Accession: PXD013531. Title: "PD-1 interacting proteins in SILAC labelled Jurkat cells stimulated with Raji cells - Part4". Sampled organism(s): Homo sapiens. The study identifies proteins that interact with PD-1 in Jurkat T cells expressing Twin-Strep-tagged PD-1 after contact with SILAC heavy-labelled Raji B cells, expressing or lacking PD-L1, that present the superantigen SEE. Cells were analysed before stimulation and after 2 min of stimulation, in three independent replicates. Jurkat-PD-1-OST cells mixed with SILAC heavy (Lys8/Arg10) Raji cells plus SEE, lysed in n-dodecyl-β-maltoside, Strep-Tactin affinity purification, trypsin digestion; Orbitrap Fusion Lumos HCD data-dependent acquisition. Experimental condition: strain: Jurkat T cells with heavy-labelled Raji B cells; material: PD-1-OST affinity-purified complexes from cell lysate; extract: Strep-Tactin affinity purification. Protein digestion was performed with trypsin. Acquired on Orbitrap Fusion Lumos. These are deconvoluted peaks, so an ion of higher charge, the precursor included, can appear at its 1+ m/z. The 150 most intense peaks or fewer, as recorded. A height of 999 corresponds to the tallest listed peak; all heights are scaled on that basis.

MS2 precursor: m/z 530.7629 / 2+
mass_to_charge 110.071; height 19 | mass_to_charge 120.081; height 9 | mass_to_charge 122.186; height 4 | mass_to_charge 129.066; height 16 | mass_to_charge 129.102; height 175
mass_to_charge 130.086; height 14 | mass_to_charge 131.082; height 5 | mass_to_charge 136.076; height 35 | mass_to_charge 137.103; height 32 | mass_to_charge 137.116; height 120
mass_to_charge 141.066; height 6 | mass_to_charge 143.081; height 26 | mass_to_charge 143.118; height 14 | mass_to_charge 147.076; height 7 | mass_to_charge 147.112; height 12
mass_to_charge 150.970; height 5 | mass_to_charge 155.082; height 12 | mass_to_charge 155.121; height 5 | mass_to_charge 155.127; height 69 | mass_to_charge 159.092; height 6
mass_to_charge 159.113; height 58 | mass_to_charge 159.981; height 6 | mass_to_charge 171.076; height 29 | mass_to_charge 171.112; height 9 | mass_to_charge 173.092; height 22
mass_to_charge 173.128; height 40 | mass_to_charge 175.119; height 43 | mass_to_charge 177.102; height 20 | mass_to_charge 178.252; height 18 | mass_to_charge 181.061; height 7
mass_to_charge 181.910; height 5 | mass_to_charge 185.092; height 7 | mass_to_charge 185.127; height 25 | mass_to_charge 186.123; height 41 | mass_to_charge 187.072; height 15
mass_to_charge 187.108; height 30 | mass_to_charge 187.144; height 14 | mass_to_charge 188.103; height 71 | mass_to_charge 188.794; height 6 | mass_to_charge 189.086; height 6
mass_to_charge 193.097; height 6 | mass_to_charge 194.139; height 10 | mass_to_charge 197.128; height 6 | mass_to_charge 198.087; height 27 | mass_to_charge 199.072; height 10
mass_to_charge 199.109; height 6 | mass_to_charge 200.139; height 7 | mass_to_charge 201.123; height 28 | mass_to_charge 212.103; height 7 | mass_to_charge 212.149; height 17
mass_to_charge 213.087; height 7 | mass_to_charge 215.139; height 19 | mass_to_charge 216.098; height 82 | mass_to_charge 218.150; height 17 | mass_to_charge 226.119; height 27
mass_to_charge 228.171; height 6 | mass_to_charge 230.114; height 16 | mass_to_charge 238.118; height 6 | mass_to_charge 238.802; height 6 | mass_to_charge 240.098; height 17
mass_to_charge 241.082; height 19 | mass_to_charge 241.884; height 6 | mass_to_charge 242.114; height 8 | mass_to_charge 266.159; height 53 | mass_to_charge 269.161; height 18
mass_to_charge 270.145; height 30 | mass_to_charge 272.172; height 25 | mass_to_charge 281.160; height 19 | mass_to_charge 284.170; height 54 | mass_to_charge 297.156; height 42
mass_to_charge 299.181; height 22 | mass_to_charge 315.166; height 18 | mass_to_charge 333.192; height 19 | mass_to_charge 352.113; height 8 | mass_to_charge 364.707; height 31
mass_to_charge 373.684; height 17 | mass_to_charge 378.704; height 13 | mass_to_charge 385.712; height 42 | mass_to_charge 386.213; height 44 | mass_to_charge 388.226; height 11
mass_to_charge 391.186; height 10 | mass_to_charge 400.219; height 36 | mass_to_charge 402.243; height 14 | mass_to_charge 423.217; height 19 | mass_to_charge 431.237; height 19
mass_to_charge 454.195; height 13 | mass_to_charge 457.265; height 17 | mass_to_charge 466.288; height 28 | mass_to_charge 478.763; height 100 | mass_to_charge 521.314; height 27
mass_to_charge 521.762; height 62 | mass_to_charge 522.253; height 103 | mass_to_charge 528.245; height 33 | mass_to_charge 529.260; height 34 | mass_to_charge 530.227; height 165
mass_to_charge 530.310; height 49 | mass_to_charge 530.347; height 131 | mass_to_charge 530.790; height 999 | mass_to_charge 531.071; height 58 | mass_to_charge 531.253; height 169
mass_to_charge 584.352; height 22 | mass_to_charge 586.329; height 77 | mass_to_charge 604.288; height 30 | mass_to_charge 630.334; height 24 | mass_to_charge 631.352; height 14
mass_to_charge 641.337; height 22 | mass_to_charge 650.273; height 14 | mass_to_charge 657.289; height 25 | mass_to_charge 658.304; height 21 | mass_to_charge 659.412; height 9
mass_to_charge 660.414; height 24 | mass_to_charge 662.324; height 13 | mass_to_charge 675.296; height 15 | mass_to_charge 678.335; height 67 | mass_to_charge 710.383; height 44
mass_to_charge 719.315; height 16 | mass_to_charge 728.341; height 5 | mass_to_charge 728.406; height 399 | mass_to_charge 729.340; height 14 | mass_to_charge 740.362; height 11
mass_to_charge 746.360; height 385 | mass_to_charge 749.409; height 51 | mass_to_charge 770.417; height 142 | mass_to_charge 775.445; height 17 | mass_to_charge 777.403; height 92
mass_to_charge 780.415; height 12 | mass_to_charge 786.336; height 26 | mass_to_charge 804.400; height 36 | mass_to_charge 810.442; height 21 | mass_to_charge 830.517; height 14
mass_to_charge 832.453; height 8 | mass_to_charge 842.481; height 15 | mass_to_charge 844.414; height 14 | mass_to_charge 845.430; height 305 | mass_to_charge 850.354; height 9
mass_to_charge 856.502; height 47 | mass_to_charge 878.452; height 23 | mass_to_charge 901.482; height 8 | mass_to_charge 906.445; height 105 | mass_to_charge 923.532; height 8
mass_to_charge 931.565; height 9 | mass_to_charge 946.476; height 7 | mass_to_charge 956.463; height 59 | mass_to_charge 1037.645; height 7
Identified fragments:
137.12  y1-H2O
155.13  y1
188.10  a2
194.14  y2-H2O
198.09  b2-H2O
199.07  b2-NH3
212.15  y2
216.10  b2
297.16  b3-H2O
299.18  y3
315.17  b3
373.68  y7++
386.21  y4
423.22  y8++
521.76  prec-H2O++
522.25  prec-NH3++
586.33  y6
729.34  y7-NH3
746.36  y7
845.43  y8
946.48  y9
Best hit: NTVC(cam)SLSSGK(+8) (confidence 0.99)
Theoretical neutral mass: 1059.5110 Da
Precursor mass error: +0.2 ppm
Share of listed intensity explained: 24%
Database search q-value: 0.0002